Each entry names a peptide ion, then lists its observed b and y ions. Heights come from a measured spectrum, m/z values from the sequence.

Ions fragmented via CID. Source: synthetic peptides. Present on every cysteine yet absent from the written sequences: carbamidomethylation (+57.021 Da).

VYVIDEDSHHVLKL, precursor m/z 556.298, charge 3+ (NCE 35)
187.144	1	y3++
260.197	1	y2
263.139	9	b2
305.208	1	y5++
362.207	4	b3
373.281	1	y3
417.253	2	y7++
472.349	1	y4
475.292	1	b4
539.288	4	y9++
590.318	1	b5
596.801	9	y10++
598.273	1	b10++
609.408	1	y5
647.807	1	b11++
653.344	20	y11++
702.878	100	y12++
719.361	1	b6
746.467	1	y6
768.396	8	b13++
784.409	14	y13++
833.499	1	y7
834.388	1	b7
948.526	1	y8
1192.596	1	y10
1195.538	1	b10
1294.606	1	b11
1407.690	1	b12

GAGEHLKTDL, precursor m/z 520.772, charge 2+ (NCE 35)
186.087	1	b3
247.129	5	y2
283.140	2	b6++
295.181	2	y5++
315.130	3	b4
347.188	2	b7++
348.177	4	y3
363.711	6	y6++
397.711	8	b8++
428.232	4	y7++
452.189	9	b5
455.225	78	b9++
456.743	22	y8++
476.271	21	y4
492.261	100	y9++
565.273	15	b6
589.356	11	y5
693.368	16	b7
726.414	14	y6
794.416	7	b8
855.457	5	y7
909.442	10	b9
912.479	7	y8
983.516	1	y9

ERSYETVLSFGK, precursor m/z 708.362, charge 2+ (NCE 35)
204.134	9	y2
286.151	6	b2
351.203	44	y3
373.183	2	b3
376.221	1	y7++
383.672	1	b6++
433.206	3	b7++
438.235	76	y4
440.742	1	y8++
489.748	3	b8++
522.274	1	y9++
533.264	11	b9++
536.246	6	b4
551.319	53	y5
606.798	1	b10++
635.309	11	b11++
643.841	97	y11++
650.387	13	y6
665.289	32	b5
751.435	32	y7
766.337	17	b6
865.405	63	b7
880.477	9	y8
978.489	100	b8
1043.541	7	y9
1065.521	56	b9
1130.573	21	y10
1212.589	56	b10
1269.611	37	b11
1286.674	1	y11

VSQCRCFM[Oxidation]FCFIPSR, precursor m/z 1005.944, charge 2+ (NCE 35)
315.166	3	b3
359.204	98	y3
472.288	38	y4
475.197	17	b4
537.249	14	y8++
543.220	6	b8++
619.356	45	y5
631.298	56	b5
768.849	30	y11++
770.304	31	b11++
779.387	69	y6
791.329	23	b6
826.846	21	b12++
875.372	44	b13++
912.894	24	y13++
918.888	23	b14++
926.455	66	y7
938.397	37	b7
956.410	73	y14++
1073.491	4	y8
1085.432	27	b8
1220.559	19	y9
1232.501	13	b9
1380.590	11	y10
1392.532	19	b10
1536.691	5	y11
1652.684	100	b12
1696.722	2	y12
1749.737	2	b13
1836.769	14	b14

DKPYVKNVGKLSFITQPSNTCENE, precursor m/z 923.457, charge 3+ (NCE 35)
262.103	1	y2
341.182	1	b3
366.208	1	b6++
391.146	1	y3
423.229	1	b7++
472.764	1	b8++
501.274	1	b9++
504.245	1	b4
551.177	3	y4
565.322	2	b10++
603.314	4	b5
621.864	4	b11++
652.224	3	y5
665.380	4	b12++
731.409	3	b6
738.914	12	b13++
766.267	3	y6
795.456	40	b14++
845.980	29	b15++
884.415	1	y15++
910.009	100	b16++
912.925	3	y16++
944.520	5	b8
950.352	81	y8
958.536	5	b17++
962.459	1	y17++
1001.541	8	b9
1002.052	8	b18++
1019.481	1	y18++
1059.073	13	b19++
1078.411	10	y9
1083.528	5	y19++
1109.597	10	b20++
1129.636	1	b10
1133.063	4	y20++
1179.458	15	y10
1189.612	15	b21++
1214.594	3	y21++
1242.720	1	b11
1254.134	35	b22++
1263.121	74	y22++
1292.542	4	y11
1311.155	2	b23++
1327.168	1	y23++
1329.753	1	b12
1439.611	2	y12
1476.821	1	b13
1526.643	2	y13
1589.905	1	b14
1639.727	1	y14
1690.953	1	b15
1819.011	1	b16
1824.843	1	y16
1923.912	1	y17

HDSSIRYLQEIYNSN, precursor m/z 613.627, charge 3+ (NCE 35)
214.082	1	b4++
220.093	1	y2
253.093	1	b2
334.136	2	y3
340.125	1	b3
348.675	3	b6++
427.157	2	b4
430.206	1	b7++
486.749	6	b8++
497.199	9	y4
540.241	5	b5
550.778	9	b9++
615.299	1	b10++
650.320	1	y10++
671.841	100	b11++
696.342	1	b6
739.326	3	y6
750.378	3	y12++
753.373	55	b12++
810.394	33	b13++
851.408	2	y14++
853.910	27	b14++
859.406	1	b7
867.384	5	y7
972.490	1	b8
980.468	1	y8
1100.548	1	b9
1143.532	1	y9
1342.675	1	b11

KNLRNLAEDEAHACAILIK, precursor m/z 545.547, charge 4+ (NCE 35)
171.448	1	b4+++
178.618	1	b3++
187.144	1	y3++
209.463	7	b5+++
243.145	6	b2
247.157	2	b6+++
260.197	11	y2
279.205	1	y5++
309.181	2	y8+++
313.851	2	b8+++
352.193	2	b9+++
356.229	7	b3
359.220	4	y6++
370.232	5	b6++
373.281	12	y3
394.739	9	y7++
395.207	9	b10+++
405.751	8	b7++
414.217	5	y11+++
418.886	3	b11+++
457.231	5	y12+++
463.268	32	y8++
464.572	46	b12+++
470.272	12	b8++
486.365	9	y4
488.251	22	b13+++
498.787	88	y9++
512.330	10	b4
557.402	12	y5
563.308	18	y10++
565.274	49	b15+++
592.307	78	b10++
608.653	7	y16+++
620.821	23	y11++
626.373	7	b5
627.826	17	b11++
640.663	9	b17+++
646.347	37	y17+++
678.358	26	b18+++
696.355	29	b12++
717.433	34	y6
720.861	27	y13++
731.873	6	b13++
739.457	4	b6
777.403	6	y14++
788.470	100	y7
810.494	3	b7
834.425	5	y15++
847.407	31	b15++
903.949	63	b16++
912.475	1	y16++
925.529	4	y8
939.537	2	b8
960.491	56	b17++
996.566	2	y9
1054.564	1	b9
1125.609	1	y10
1183.607	1	b10
1240.635	1	y11
1254.644	1	b11
1391.703	1	b12

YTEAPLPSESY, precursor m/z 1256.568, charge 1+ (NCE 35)
394.161	1	b3
398.156	1	y3
465.198	2	b4
485.188	1	y4
562.251	1	b5
582.241	100	y5
675.335	22	b6
695.325	2	y6
772.388	1	b7
792.377	78	y7
859.420	4	b8
863.415	35	y8
988.462	23	b9
992.457	6	y9
1075.494	23	b10
1093.505	1	y10

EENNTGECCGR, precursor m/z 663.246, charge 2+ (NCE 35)
232.140	2	y2
392.171	9	y3
420.160	1	y7++
477.182	5	y8++
534.203	6	y9++
552.202	32	y4
588.226	3	b5
598.725	8	y10++
645.247	100	b6
681.244	17	y5
738.266	36	y6
774.290	3	b7
839.313	9	y7
934.321	2	b8
953.356	2	y8
1067.399	2	y9
1094.351	1	b9
1151.373	3	b10